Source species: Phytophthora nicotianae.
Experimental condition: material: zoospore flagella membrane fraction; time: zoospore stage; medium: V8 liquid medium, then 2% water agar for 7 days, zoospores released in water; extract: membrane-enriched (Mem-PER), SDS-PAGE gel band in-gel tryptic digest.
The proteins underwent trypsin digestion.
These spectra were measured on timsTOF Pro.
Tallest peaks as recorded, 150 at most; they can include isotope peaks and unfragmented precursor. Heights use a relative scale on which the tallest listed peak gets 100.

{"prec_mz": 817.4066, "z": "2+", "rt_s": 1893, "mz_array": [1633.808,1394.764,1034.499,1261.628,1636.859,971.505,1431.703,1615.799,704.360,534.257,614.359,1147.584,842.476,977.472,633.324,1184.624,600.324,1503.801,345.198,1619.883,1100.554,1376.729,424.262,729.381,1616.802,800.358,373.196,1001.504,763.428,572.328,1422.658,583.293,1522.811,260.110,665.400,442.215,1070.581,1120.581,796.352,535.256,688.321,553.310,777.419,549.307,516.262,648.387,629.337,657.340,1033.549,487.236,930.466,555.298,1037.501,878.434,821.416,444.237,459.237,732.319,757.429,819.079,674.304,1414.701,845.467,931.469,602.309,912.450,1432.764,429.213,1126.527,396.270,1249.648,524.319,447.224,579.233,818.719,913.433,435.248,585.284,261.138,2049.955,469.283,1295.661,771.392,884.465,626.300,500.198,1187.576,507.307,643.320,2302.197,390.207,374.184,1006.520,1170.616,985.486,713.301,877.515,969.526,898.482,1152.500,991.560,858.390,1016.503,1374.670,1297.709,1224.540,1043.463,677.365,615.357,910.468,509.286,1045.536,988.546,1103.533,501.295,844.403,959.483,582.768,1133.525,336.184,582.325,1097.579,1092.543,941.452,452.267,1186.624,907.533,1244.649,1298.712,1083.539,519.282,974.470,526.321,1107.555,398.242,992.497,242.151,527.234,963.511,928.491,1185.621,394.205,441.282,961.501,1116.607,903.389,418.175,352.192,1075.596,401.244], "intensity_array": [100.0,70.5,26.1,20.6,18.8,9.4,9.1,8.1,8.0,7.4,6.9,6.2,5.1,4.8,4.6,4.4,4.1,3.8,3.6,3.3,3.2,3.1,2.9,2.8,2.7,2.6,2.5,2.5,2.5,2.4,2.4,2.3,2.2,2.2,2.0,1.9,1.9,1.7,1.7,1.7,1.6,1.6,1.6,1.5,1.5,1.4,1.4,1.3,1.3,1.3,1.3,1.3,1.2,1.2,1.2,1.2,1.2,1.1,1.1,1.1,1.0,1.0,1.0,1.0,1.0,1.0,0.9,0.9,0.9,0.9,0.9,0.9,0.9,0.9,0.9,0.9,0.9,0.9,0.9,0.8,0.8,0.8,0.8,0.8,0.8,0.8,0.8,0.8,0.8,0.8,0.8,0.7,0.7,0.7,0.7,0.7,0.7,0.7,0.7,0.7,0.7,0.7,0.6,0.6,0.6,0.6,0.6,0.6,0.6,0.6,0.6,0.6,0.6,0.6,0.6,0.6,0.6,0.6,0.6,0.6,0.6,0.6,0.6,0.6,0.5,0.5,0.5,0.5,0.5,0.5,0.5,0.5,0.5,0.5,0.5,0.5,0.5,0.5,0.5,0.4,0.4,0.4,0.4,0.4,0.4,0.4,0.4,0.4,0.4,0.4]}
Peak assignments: 390.207 y4 | 447.224 y5 | 534.257 y6 | 633.324 y7 | 704.360 y8 | 977.472 y10 | 1034.499 y11 | 1147.584 y12 | 1261.628 y13 | 1431.703 y15 | 260.110 b3 | 373.196 b4 | 487.236 b5 | 600.324 b6 | 657.340 b7 | 930.466 b9 | 1001.504 b10 | 1100.554 b11 | 1187.576 b12 | 429.213 y5-H2O | 959.483 y10-H2O | 1016.503 y11-H2O | 1414.701 y15-NH3 | 583.293 b6-NH3 | 800.358 b8-NH3 | 912.450 b9-H2O | 913.433 b9-NH3 | 1083.539 b11-NH3 | 345.198 a4 | 572.328 a6 | 1633.808 p | 242.151 AGI internal | 398.242 GINL internal | 535.256 y6 isotope | 931.469 b9 isotope
Top candidate: MAGINLGC(+57.02)LAVSGEGGK (almost certain)
PTMs: carbamidomethylation on C8 | Formula: C67H116N20O23S2 | Theoretical neutral mass: 1632.7964 Da | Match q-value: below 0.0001 | Protein: Cytochrome c1 (AM588_10007784, W2LCZ1) | Position in protein: 61-77 | Measured neutral mass: 1632.799 Da | Order not fixed by the main ion series: M1-A2, C8-L9, E14-K17